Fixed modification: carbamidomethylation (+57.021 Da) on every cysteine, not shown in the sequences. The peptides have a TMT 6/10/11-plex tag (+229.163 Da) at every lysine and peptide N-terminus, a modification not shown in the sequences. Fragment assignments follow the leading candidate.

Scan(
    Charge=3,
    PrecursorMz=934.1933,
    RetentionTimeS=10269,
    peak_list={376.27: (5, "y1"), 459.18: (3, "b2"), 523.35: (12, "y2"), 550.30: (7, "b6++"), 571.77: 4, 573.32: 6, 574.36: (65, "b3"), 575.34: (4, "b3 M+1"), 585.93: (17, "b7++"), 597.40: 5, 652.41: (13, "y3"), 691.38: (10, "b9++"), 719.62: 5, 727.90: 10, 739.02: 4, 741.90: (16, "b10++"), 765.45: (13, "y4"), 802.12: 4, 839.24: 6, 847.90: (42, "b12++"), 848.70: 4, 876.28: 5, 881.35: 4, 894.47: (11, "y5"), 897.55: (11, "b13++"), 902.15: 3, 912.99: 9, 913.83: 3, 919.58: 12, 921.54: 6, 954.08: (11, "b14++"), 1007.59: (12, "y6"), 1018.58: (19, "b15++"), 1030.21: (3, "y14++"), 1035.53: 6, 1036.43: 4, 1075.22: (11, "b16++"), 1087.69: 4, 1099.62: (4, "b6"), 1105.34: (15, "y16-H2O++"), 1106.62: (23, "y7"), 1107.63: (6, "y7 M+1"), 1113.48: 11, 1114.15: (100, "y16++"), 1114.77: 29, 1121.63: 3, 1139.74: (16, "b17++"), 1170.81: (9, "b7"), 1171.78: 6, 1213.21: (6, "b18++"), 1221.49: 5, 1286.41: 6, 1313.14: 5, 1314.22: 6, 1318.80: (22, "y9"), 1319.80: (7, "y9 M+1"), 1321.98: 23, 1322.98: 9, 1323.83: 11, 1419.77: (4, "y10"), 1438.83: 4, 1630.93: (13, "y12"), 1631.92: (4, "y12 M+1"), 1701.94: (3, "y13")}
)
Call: TQDPAKAPNTPDVLEIEFK
Match probability: 99%
Other contenders: nothing close
Formula: C118[13C]12H209N26[15N]3O38 | Theoretical neutral mass: 2799.5627 Da | Intensity explained: 70% | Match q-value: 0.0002 | Source protein: Argininosuccinate synthase (Ass1, P09034) | Species: Rattus norvegicus | Order taken from the database: T1-Q2, P4-A5, P8-N9, P11-D12

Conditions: Taxonomy: Rattus norvegicus. The sample: strain: Han Wistar (RjHan:WI); time: 12 weeks on diet; diet: CDAA and CSAA animals mixed in one TMT plex. Proteolysis: trypsin. Instrument and fragmentation method: Orbitrap Fusion Lumos, CID. The fragment scans are low resolution (about ±0.5 m/z).